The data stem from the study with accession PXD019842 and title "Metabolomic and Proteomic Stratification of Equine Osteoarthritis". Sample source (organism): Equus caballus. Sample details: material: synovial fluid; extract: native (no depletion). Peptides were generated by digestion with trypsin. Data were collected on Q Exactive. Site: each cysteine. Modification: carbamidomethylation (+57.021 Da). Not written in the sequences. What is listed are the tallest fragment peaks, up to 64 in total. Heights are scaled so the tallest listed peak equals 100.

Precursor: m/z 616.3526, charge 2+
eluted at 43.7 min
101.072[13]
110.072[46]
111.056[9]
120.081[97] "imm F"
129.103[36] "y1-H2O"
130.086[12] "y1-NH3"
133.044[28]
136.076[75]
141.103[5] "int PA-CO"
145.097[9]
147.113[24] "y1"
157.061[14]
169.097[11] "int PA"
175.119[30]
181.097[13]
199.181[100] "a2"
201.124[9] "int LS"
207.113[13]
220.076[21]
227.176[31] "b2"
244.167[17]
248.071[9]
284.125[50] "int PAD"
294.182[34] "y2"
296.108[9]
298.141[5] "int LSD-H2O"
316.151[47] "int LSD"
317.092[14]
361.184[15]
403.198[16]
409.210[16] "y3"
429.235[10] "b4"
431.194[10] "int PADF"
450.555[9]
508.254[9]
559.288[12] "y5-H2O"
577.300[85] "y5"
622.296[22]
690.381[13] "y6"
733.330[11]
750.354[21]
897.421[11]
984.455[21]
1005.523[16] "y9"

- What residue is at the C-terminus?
  K, that is, lysine.

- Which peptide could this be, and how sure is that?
  LLSDLLPADFK (confidence 0.99)

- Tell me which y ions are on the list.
  y1, y2, y3, y5, y6 and y9.